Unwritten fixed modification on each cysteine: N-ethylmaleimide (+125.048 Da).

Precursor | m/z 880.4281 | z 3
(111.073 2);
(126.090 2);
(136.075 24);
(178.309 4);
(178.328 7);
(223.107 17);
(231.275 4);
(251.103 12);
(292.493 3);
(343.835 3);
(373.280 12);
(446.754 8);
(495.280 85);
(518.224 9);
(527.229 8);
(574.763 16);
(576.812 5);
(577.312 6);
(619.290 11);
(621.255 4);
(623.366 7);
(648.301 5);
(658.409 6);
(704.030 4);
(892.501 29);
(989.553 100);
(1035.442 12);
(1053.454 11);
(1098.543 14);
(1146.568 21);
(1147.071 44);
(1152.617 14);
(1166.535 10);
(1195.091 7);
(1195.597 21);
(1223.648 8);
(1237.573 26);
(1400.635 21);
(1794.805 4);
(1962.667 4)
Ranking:
* SYPPPPSGDSSSGSLAYPPATPHLTR | 0.90
Molecular formula: C117H175N31O39; Bond coverage: 7 of 25; Observed mass: 2638.262 Da; Termini: one end was not made by the enzyme; Order taken from the database: S1-Y2, P4-L15, P19-T21, P22-R26
Ions assigned:
(111.073 2) (?);
(126.090 2) (?);
(136.075 24) (Imm-Y);
(178.309 4) (?);
(178.328 7) (?);
(223.107 17) (a2);
(231.275 4) (?);
(251.103 12) (b2);
(292.493 3) (?);
(343.835 3) (?);
(373.280 12) (?);
(446.754 8) (y8++);
(495.280 85) (y9++);
(518.224 9) (?);
(527.229 8) (?);
(574.763 16) (?);
(576.812 5) (y10++);
(577.312 6) (y10++ isotope);
(619.290 11) (?);
(621.255 4) (?);
(623.366 7) (y5);
(648.301 5) (?);
(658.409 6) (?);
(704.030 4) (?);
(892.501 29) (y8);
(989.553 100) (y9);
(1035.442 12) (?);
(1053.454 11) (?);
(1098.543 14) (?);
(1146.568 21) (y23++);
(1147.071 44) (y23++ isotope);
(1152.617 14) (y10);
(1166.535 10) (?);
(1195.091 7) (y24++);
(1195.597 21) (?);
(1223.648 8) (y11);
(1237.573 26) (?);
(1400.635 21) (?);
(1794.805 4) (?);
(1962.667 4) (?)

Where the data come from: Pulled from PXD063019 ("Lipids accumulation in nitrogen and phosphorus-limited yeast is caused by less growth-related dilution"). Species in the dataset: Yarrowia lipolytica and Rhodotorula toruloides. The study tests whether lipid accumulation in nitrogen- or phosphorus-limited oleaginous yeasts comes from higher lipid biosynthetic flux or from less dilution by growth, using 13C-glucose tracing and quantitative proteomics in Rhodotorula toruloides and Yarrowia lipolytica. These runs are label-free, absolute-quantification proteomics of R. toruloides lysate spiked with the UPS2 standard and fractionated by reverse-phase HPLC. Proteins were cut into peptides with trypsin. Fragmented using HCD.